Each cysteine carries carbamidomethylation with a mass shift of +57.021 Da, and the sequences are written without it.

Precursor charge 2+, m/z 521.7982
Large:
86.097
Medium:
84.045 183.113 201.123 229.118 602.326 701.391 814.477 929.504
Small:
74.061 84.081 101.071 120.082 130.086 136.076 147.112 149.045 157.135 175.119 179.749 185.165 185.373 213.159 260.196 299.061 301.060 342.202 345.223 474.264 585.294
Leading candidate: IDLVQEGLR 99%
Modifications: none
Elemental formula: C45H79N13O15
Calculated mass: 1041.5819 Da
Bond coverage: 7 of 8
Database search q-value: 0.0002
From protein: Motility protein B (motB, P0AF07)
Residues: 141-149
Taxon: Escherichia coli
Precursor neutral mass: 1041.582 Da
Peaks accounted for:
175.119 → y1
345.223 → y3
474.264 → y4
602.326 → y5
701.391 → y6
814.477 → y7
929.504 → y8
229.118 → b2
342.202 → b3
585.294 → y5-NH3
201.123 → a2
185.165 → internal-LV-CO
213.159 → internal-LV
84.045 → immonium E-H2O
86.097 → immonium L/I
101.071 → immonium Q

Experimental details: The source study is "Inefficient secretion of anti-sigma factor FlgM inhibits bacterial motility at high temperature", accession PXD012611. The material is from Escherichia coli. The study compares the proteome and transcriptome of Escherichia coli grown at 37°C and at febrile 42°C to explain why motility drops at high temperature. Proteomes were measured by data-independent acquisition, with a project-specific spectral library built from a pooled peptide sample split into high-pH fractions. SLS lysis with heat and sonication, reduction, alkylation, trypsin digestion, C18 cleanup; pooled peptides split into 6 high-pH fractions for library; nanoLC C18 on Q Exactive Plus, DDA top10 for library, DIA 19 windows for samples. Sample conditions: run type: fraction series; material: cells; pool: peptides of all growth temperatures (37°C and 42°C); extract: high pH reversed-phase peptide fraction. The sample was digested using trypsin.